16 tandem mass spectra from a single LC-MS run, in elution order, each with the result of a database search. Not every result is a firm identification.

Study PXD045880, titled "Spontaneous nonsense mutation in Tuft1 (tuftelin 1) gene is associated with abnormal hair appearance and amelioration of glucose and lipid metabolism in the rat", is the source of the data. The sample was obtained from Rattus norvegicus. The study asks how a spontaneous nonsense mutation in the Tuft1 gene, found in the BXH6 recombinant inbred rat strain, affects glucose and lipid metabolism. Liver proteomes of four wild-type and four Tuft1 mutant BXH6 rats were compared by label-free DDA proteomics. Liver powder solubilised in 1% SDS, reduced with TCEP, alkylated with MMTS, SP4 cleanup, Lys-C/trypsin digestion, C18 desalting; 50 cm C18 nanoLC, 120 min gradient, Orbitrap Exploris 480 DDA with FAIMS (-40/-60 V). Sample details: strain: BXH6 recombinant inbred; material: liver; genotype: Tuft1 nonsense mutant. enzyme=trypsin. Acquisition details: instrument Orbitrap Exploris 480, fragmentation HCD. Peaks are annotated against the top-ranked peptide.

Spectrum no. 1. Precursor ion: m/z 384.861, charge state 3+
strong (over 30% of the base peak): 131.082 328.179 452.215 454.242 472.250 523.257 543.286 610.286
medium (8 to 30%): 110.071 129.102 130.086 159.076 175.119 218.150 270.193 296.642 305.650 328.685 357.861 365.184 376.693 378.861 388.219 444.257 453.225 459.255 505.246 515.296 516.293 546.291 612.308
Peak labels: 218.15 = y2 +AK; 365.18 = y3 +M(ox); 452.22 = y4 +S; 523.26 = y5 +A; 610.29 = y6 +S; 305.65 = y6^2; 270.19 = b2 +RL; 472.25 = b4 +DS; 543.29 = b5 +A; 129.10 = y1-H2O; 130.09 = y1-NH3; 388.22 = y4-CH4SO; 459.26 = y5-CH4SO; 505.25 = y5-H2O; 546.29 = y6-CH4SO; 296.64 = y6-H2O^2; 454.24 = b4-H2O; 612.31 = b6-H2O; 444.26 = a4; 515.30 = a5; 378.86 = p-H2O^3; 131.08 = int. SA-CO; 159.08 = int. SA
Sequence: RLDSASASM(ox)AK (confident, 99%)

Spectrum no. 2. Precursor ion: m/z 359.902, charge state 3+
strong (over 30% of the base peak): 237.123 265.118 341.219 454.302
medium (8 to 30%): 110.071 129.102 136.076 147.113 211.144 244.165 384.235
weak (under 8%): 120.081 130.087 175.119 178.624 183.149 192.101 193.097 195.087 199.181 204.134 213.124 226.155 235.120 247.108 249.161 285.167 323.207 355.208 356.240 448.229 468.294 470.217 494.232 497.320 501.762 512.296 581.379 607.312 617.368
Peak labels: -
Sequence: no reliable match

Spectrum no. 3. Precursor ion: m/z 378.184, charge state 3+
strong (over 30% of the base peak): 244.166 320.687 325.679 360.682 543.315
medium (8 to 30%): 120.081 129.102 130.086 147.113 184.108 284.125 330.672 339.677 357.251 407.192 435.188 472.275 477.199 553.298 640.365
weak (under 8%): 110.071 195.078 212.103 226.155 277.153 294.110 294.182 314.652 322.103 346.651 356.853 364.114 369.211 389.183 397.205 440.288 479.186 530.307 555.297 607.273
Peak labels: 147.11 = y1 +K; 294.18 = y2 +F; 555.30 = y4 +NF; 479.19 = b4; 346.65 = b6^2 +VN; 129.10 = y1-H2O; 130.09 = y1-NH3; 277.15 = y2-NH3; 356.85 = p-CH4SO^3; 110.07 = imm(H); 120.08 = imm(F)
Sequence: GHM(ox)HVNFFK (probable, 90%)
Probably co-isolated: NPADLPK (2+, m/z 377.71): 212.10 = b2; 244.17 = y2; 357.25 = y3; 472.28 = y4; 543.32 = y5; 640.37 = y6

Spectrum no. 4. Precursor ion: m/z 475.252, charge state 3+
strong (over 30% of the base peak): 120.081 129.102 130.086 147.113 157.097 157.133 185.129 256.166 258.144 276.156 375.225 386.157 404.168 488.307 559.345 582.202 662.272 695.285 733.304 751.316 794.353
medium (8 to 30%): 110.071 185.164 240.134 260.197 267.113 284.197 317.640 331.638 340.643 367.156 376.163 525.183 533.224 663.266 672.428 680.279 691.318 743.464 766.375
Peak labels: 147.11 = y1 +K; 276.16 = y2 +E; 375.23 = y3 +V; 488.31 = y4 +L; 559.35 = y5 +A; 672.43 = y6 +I; 743.46 = y7 +A; 404.17 = b3 +EHH; 680.28 = b5 +FE; 340.64 = b5^2; 751.32 = b6 +A; 376.16 = b6^2; 129.10 = y1-H2O; 130.09 = y1-NH3; 258.14 = y2-H2O; 386.16 = b3-H2O; 533.22 = b4-H2O; 662.27 = b5-H2O; 331.64 = b5-H2O^2; 733.30 = b6-H2O; 367.16 = b6-H2O^2; 157.13 = int. AI-CO; 185.13 = int. AI; 284.20 = int. ALV; 110.07 = imm(H); 120.08 = imm(F)
Sequence: EHHFEAIALVEK as its M+1 isotope (probable, 90%)
Probably co-isolated: GVVLGGC(mmts)GDK (2+, m/z 475.73): 157.10 = b2; 256.17 = b3; 525.18 = y5; 582.20 = y6; 695.29 = y7; 794.35 = y8

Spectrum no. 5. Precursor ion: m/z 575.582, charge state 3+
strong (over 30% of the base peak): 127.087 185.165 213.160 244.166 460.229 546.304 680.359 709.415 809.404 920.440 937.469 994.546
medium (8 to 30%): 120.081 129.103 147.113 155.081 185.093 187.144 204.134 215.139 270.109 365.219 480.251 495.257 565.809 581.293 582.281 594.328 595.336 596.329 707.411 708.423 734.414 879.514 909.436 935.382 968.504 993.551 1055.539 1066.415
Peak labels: 147.11 = y1 +K; 935.38 = y8; 1066.42 = y9 +M; 129.10 = y1-H2O
Sequence: EDTVTLMC(mmts)EGTHNTK (possible, 60%); alternatively something else (possible, 40%)

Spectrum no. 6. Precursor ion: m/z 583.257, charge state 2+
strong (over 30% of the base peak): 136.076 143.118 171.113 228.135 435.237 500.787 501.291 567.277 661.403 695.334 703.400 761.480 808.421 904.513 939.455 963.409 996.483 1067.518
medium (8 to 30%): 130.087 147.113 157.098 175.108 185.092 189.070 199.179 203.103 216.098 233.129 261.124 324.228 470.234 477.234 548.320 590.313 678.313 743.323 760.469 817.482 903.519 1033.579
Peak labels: 147.11 = y1 +K; 743.32 = y6; 963.41 = y8 +GY; 203.10 = b2 +TT; 130.09 = y1-NH3; 185.09 = b2-H2O; 175.11 = a2; 136.08 = imm(Y)
Sequence: TTGYSFVNC(mmts)K (probable, 90%)
Probably co-isolated: VAGMLQSFEGK (2+, m/z 583.80): 171.11 = b2; 228.14 = b3; 567.28 = y5; 695.33 = y6; 808.42 = y7; 939.46 = y8; 996.48 = y9; 1067.52 = y10

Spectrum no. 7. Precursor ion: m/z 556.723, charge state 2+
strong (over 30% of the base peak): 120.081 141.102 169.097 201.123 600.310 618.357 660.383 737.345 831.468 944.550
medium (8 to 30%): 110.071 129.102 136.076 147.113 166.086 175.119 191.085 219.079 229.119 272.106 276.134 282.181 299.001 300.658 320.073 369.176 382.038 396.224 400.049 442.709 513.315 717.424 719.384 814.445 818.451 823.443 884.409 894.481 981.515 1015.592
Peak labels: 175.12 = y1 +R; 600.31 = y5; 300.66 = y5^2; 814.45 = y7 +TL; 299.00 = b2 +C(mmts)C(mmts); 400.05 = b3 +T; 382.04 = b3-H2O
Sequence: C(mmts)C(mmts)TLPEAQR (probable, 95%)

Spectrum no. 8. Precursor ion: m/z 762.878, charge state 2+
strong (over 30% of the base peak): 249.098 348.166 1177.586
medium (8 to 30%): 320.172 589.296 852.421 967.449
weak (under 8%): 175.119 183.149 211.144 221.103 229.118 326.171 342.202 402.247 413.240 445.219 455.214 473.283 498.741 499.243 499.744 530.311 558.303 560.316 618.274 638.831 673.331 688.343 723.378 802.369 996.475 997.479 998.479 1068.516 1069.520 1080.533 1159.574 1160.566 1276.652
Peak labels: 175.12 = y1 +R; 402.25 = y3 +NL; 473.28 = y4 +A; 560.32 = y5 +S; 723.38 = y6 +Y; 852.42 = y7 +E; 967.45 = y8 +D; 1080.53 = y9 +L; 1177.59 = y10 +P; 589.30 = y10^2; 1276.65 = y11 +V; 638.83 = y11^2; 249.10 = b2 +(pyro)-QH; 348.17 = b3 +V; 445.22 = b4 +P; 558.30 = b5 +L; 673.33 = b6 +D; 802.37 = b7 +E; 1159.57 = y10-H2O; 1160.57 = y10-NH3; 221.10 = a2; 320.17 = a3; 530.31 = a5; 183.15 = int. PL-CO; 211.14 = int. PL; 229.12 = int. LD; 326.17 = int. PLD; 455.21 = int. PLDE; 618.27 = int. PLDEY
Sequence: (pyro)-QHVPLDEYSANLR (confident, 99%)

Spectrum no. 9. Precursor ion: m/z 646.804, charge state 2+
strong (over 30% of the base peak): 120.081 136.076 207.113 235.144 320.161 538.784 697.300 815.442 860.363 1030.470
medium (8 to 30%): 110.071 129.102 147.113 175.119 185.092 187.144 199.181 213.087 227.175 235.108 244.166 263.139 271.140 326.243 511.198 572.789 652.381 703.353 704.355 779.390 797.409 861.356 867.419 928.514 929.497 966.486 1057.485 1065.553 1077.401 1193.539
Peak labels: 147.11 = y1 +K; 511.20 = y4 +TNC(mmts); 697.30 = y6 +SV; 860.36 = y7 +Y; 1030.47 = y9 +GL; 1193.54 = y10 +Y; 263.14 = b2 +VY; 320.16 = b3 +G; 129.10 = y1-H2O; 235.14 = a2; 136.08 = imm(Y)
Sequence: VYGLYSVTNC(mmts)K (confident, 99%)

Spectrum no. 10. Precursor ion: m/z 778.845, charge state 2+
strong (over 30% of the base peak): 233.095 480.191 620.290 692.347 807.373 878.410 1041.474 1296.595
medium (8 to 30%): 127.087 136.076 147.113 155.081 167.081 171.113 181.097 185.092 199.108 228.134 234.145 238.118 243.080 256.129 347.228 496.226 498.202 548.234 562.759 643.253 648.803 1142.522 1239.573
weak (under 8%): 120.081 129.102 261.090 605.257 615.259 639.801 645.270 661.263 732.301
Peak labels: 147.11 = y1 +K; 234.15 = y2 +S; 347.23 = y3 +L; 496.23 = y4 +C(mmts); 692.35 = y6 +PV; 807.37 = y7 +D; 878.41 = y8 +A; 1041.47 = y9 +Y; 1142.52 = y10 +T; 1239.57 = y11 +P; 620.29 = y11^2; 1296.60 = y12 +G; 648.80 = y12^2; 261.09 = b2 +EM; 129.10 = y1-H2O; 562.76 = y10-H2O^2; 639.80 = y12-H2O^2; 243.08 = b2-H2O; 498.20 = b5-H2O; 661.26 = b6-H2O; 732.30 = b7-H2O; 233.10 = a2; 127.09 = int. GP-CO; 155.08 = int. GP; 171.11 = int. PT-CO; 181.10 = int. PT-H2O; 199.11 = int. PT; 238.12 = int. GPT-H2O; 256.13 = int. GPT; 548.23 = int. PTYAD; 136.08 = imm(Y)
Sequence: EMGPTYADPVC(mmts)LSK (confident, 99%)

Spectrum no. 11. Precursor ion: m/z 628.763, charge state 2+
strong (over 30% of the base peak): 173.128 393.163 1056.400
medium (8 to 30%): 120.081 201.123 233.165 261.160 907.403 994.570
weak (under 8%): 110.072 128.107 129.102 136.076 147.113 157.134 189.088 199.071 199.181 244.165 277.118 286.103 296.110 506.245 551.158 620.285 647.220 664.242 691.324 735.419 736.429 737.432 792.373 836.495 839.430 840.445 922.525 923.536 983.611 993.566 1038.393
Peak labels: 147.11 = y1 +K; 296.11 = y2 +C(mmts); 393.16 = y3 +P; 506.25 = y4 +I; 620.29 = y5 +N; 691.32 = y6 +A; 792.37 = y7 +T; 907.40 = y8 +D; 1056.40 = y9 +C(mmts); 201.12 = b2 +SI; 129.10 = y1-H2O; 1038.39 = y9-H2O; 173.13 = a2
Sequence: SIC(mmts)DTANIPC(mmts)K (confident, 99%)

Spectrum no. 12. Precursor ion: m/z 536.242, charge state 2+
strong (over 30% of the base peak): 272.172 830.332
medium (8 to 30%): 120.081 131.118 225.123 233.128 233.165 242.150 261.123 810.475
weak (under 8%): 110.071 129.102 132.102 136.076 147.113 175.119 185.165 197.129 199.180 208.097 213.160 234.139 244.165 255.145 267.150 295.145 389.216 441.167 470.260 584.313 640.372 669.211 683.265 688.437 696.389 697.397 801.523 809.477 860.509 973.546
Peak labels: 175.12 = y1 +R; 272.17 = y2 +P; 683.27 = y5 +FC(mmts)D; 830.33 = y6 +F; 242.15 = b2 +LQ; 389.22 = b3 +F; 255.15 = y2-NH3; 225.12 = b2-NH3; 267.15 = int. FF-CO; 295.15 = int. FF; 120.08 = imm(F)
Sequence: LQFFC(mmts)DPR (probable, 90%)

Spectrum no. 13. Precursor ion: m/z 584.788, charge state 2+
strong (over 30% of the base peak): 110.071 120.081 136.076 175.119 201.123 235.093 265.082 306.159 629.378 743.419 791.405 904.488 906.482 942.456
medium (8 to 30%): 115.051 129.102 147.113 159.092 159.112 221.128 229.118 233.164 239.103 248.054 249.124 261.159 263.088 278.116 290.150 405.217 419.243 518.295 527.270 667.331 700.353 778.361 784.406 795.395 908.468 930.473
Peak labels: 175.12 = y1 +R; 419.24 = y3 +PF; 629.38 = y5 +PL; 743.42 = y6 +N; 906.48 = y7 +Y; 263.09 = b2 +C(mmts)I; 235.09 = a2; 120.08 = imm(F); 136.08 = imm(Y)
Sequence: C(mmts)IYNPLPFR (confident, 99%)

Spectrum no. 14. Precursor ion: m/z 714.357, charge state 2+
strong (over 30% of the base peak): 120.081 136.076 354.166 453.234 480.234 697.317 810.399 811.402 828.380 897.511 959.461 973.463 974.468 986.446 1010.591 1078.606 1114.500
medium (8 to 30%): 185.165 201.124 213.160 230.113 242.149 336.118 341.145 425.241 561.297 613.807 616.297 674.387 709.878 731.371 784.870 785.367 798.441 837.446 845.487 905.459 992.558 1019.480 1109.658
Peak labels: 561.30 = y5; 674.39 = y6 +L; 837.45 = y7 +Y; 986.45 = y8 +C(mmts); 1114.50 = y9 +Q; 201.12 = b2 +LS; 425.24 = b4-NH3; 136.08 = imm(Y)
Sequence: LSIQC(mmts)YLSALDR (confident, 99%)

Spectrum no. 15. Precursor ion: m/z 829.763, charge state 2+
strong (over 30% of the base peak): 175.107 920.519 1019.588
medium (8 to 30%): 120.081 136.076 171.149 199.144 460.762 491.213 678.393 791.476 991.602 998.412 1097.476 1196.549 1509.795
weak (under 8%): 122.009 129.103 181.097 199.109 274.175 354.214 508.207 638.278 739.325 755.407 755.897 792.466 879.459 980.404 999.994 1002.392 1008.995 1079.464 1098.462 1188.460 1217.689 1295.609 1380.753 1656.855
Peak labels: 1002.39 = y8; 1188.46 = y9 +W; 129.10 = y1-H2O; 120.08 = imm(F)
Sequence: GDC(mmts)C(mmts)WDFEDTC(mmts)VK (possible, 60%); alternatively something else (possible, 40%)

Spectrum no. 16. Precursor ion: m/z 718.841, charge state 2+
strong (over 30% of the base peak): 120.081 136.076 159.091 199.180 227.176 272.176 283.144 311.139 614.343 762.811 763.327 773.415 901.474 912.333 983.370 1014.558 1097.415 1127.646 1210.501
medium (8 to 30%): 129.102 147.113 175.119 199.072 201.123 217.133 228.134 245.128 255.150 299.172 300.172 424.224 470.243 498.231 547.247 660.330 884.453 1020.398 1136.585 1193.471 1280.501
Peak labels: 175.12 = y1 +R; 614.34 = y5; 763.33 = y6 +C(mmts); 912.33 = y7 +C(mmts); 983.37 = y8 +A; 1097.42 = y9 +N; 1210.50 = y10 +L; 227.18 = b2 +IL; 1193.47 = y10-NH3; 199.18 = a2; 228.13 = int. LN; 299.17 = int. LNA; 159.09 = imm(W)
Sequence: ILLNAC(mmts)C(mmts)PGWVR (confident, 99%)
Probably co-isolated: FYIIQLLEEGGR (2+, m/z 719.39): 311.14 = b2; 424.22 = b3; 547.25 = y5; 660.33 = y6; 773.42 = y7; 901.47 = y8; 1014.56 = y9; 1127.65 = y10